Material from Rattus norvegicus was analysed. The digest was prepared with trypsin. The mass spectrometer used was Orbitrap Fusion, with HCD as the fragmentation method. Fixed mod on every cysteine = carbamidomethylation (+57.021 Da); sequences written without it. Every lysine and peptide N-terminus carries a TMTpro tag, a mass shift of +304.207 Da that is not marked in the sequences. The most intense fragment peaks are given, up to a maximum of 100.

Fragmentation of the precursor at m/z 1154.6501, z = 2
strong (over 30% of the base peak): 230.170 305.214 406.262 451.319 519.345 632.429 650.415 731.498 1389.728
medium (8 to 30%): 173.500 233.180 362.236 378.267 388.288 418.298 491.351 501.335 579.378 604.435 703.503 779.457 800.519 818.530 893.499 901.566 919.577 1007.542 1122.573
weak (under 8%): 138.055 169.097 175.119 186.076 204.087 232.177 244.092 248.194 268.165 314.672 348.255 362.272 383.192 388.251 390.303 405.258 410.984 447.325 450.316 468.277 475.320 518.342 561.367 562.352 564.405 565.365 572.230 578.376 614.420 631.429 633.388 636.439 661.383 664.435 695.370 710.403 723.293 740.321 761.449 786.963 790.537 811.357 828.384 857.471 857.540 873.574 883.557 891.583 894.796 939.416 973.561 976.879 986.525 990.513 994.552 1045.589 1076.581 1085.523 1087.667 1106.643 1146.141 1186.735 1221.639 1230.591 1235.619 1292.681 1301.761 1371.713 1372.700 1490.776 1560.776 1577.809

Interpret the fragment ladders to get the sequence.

In neutral form, the 2+ precursor at m/z 1154.6501 has a mass of 2307.286 Da.

From the C-terminus, the y series, with water plus one proton (19.018) as its origin:
y1 451.319: +432.301 = K(+304.21)
y2 579.378: +128.059 = Q
y3 650.415: +71.037 = A
y4 779.457: +129.042 = E
y5 893.499: +114.042 = N
y6 1007.542: +114.043 = N
y7 1122.573: +115.031 = D
y8 1221.639: +99.066 = V
y9 1292.681: +71.042 = A
y10 1389.728: +97.047 = P
y11 1490.776: +101.048 = T
y12 1577.809: +87.033 = S
Delta mass, final y ion to intact peptide (MH+): 730.48 = a gap of unknown composition

Start at 1.007 (a proton) and follow the b series from the N-terminus:
b1 406.262: +405.255 = T with the terminal +304.21
b2 519.345: +113.083 = L/I
b3 632.429: +113.084 = L/I
b4 731.498: +99.069 = V
b5 818.530: +87.032 = S
b6 919.577: +101.047 = T
b8 1087.667: +168.090 = a gap that could be A + P
b9 1186.735: +99.068 = V
b10 1301.761: +115.026 = D

The peptide TLLVSTPAVDNNEAQK is the match, with a theoretical mass of 2307.293 Da. Telling L from I takes more than these masses.

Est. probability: 99%
Explained peaks:
PA internal: 169.097
NE internal: 244.092
PAV internal: 268.165
whole tag: 305.214
a1: 378.267
PAVD internal: 383.192
b1: 406.262
y1: 451.319
a2: 491.351
b2-H2O: 501.335
b2: 519.345
y2-H2O: 561.367
y2-NH3: 562.352
y2: 579.378
a3: 604.435
b3-H2O: 614.420
b3: 632.429
y3-NH3: 633.388
y3: 650.415
y10^2: 695.370
a4: 703.503
b4: 731.498
y4-H2O: 761.449
y4: 779.457
a5: 790.537
b5-H2O: 800.519
b5: 818.530
a6: 891.583
y5: 893.499
b6-H2O: 901.566
b6: 919.577
y6-NH3: 990.513
y6: 1007.542
b8: 1087.667
y7: 1122.573
p-NH3^2: 1146.141
b9: 1186.735
y8: 1221.639
y9: 1292.681
b10: 1301.761
y10-H2O: 1371.713
y10-NH3: 1372.700
y10: 1389.728
y11: 1490.776
y12-NH3: 1560.776
y12: 1577.809